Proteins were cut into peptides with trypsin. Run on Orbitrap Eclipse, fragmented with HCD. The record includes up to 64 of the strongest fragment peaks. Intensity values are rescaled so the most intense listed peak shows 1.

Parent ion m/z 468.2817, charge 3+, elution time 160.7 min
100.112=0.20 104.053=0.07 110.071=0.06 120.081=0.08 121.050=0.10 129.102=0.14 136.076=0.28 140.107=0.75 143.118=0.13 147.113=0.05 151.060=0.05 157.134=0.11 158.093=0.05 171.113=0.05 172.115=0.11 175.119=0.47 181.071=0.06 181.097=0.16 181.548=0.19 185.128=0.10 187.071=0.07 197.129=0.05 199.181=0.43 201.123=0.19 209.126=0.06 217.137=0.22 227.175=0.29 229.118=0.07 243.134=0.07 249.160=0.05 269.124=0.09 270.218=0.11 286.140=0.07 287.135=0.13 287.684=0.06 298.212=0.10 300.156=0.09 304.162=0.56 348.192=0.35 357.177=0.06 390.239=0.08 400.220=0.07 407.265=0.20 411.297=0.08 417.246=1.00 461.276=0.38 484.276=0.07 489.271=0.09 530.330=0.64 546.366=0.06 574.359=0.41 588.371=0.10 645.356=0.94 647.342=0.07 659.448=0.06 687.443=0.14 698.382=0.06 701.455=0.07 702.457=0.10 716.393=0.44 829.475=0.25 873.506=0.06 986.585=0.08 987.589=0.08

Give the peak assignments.
| m/z | ion |
|---|---|
| 417.246 | y3 |
| 645.356 | y5 |
| 530.330 | y4 |
| 304.162 | y2 |
| 175.119 | y1 |
| 716.393 | y6 |
| 199.181 | a2 |
| 574.359 | b4 |
| 461.276 | internal-LYK(+56.03) |
| 348.192 | internal-YK(+56.03) |
| 227.175 | b2 |
| 136.076 | imm. Y |
| 829.475 | y7 |
| 201.123 | internal-DL-CO |
| 687.443 | b5 |
| 287.135 | y2-NH3 |
| 157.134 | internal-LA-CO |
| 270.218 | internal-K(+56.03)L-CO |
| 185.128 | internal-LA |
| 298.212 | internal-K(+56.03)L |
| 300.156 | internal-LAD |
| 987.589 | b8 iso1 |
| 986.585 | b8 |
| 390.239 | b3 |
| 229.118 | internal-DL |
| 187.071 | internal-AD |
| 484.276 | internal-K(+56.03)LAD |
| 243.134 | internal-IE |
| 400.220 | y3-NH3 |
| 659.448 | a5 |
| 698.382 | y6-H2O |
| 546.366 | a4 |
| 287.684 | b4^2+ |
| 209.126 | y3^2+ |
| 873.506 | b7 |
| 158.093 | y1-NH3 |

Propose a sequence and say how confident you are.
{"LLYK(+56.03)LADLIER": "90%"}

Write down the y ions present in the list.
y1, y2, y3, y4, y5, y6 and y7.

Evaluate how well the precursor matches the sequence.
By calculation the m/z is 468.2817, which means an error of +0.1 ppm.

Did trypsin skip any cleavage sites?
No.

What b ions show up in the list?
b2, b3, b4, b5, b7 and b8.